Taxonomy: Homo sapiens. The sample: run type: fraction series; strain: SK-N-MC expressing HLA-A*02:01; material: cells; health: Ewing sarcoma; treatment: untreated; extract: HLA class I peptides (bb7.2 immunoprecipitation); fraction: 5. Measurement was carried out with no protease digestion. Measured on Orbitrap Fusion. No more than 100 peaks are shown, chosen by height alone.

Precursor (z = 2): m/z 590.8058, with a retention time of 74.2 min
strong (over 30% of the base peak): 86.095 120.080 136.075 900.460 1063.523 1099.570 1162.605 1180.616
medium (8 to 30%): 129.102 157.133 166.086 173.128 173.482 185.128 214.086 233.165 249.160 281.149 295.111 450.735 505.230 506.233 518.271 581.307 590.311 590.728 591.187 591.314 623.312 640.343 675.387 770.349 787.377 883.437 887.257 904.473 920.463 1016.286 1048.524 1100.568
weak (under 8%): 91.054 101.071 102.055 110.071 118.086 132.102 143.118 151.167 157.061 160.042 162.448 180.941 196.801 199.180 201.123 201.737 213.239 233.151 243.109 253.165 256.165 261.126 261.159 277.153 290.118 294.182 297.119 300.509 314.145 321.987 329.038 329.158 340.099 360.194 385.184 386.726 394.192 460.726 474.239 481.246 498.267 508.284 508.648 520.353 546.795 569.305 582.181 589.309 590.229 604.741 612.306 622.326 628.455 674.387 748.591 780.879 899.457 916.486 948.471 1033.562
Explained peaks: 118.086: y1, 281.149: y2, 612.306: y5, 185.128: b2, 256.165: b3, 498.267: b5, 569.305: b6, 640.343: b7, 787.377: b8, 900.460: b9, 1063.523: b10, 622.326: b7-H2O, 623.312: b7-NH3, 770.349: b8-NH3, 883.437: b9-NH3, 157.133: a2, 290.118: int. AAM(+15.99), 314.145: int. ANQ, 385.184: int. ANQA, 86.095: Imm-L/I, 101.071: Imm-Q, 136.075: Imm-Y
Best match: ALANQAAM(+15.99)LYV [confident]
Chemical formula: C52H85N13O16S
Calculated monoisotopic mass: 1179.5958 Da
Cleavages seen: 8 of 10
Taxon: Homo sapiens